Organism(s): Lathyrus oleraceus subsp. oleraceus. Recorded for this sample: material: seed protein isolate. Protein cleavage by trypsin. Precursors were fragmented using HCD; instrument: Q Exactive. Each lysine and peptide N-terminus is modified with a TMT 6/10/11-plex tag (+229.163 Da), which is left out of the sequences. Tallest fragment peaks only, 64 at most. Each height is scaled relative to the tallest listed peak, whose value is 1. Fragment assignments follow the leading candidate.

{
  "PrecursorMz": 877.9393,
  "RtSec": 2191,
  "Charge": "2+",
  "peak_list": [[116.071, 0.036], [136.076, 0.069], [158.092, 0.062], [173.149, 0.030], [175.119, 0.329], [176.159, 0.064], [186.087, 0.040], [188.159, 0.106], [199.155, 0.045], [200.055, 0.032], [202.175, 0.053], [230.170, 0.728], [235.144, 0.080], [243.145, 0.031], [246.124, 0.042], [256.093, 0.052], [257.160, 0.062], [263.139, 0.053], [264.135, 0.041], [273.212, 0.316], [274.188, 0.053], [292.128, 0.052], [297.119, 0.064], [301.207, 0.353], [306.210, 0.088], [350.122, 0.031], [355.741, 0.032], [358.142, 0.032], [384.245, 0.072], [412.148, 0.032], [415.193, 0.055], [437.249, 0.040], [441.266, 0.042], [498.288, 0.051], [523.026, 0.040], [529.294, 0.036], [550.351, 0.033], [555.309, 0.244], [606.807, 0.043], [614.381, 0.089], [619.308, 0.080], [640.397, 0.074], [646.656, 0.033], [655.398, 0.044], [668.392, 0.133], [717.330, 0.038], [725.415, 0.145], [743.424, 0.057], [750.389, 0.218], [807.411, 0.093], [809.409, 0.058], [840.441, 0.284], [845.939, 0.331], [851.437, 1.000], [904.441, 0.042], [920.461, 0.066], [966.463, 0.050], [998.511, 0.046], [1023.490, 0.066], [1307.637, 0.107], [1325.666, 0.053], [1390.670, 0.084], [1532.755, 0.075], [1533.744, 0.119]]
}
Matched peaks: {"136.08": "imm(Y)", "158.09": "y1-NH3", "175.12": "y1", "186.09": "GQ internal", "230.17": "whole tag", "235.14": "YV-CO internal", "257.16": "y2-NH3", "263.14": "YV internal", "264.14": "QY-CO internal", "273.21": "a1", "274.19": "y2", "292.13": "QY internal", "301.21": "b1", "384.25": "b2-CH4SO", "415.19": "TGQQ internal", "437.25": "y3", "441.27": "b3-CH4SO", "498.29": "b4-CH4SO", "555.31": "b5-CH4SO", "619.31": "b5", "668.39": "b6-CH4SO", "725.42": "b7-CH4SO", "750.39": "y6", "840.44": "b8-CH4SO", "845.94": "p-CH4SO++", "851.44": "y7", "904.44": "b8", "966.46": "y8", "998.51": "b10-CH4SO", "1023.49": "y9", "1307.64": "y13", "1390.67": "y14-CH4SO"}
Candidate sequences:
* AM[Oxidation]GGGIGN[Deamidated]TGQQYVR [0.99]
Mods: oxidation on M2 and deamidation on N8
Calculated monoisotopic mass: 1753.8620 Da
Precursor error: +1.2 ppm
Cleavages seen: 10 of 14
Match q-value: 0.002
Protein: Dehydrin (KIW84_011009, A0A9D4YMF5)
Position in protein: 243-257
Taxon: Pisum sativum
Observed mass: 1753.864 Da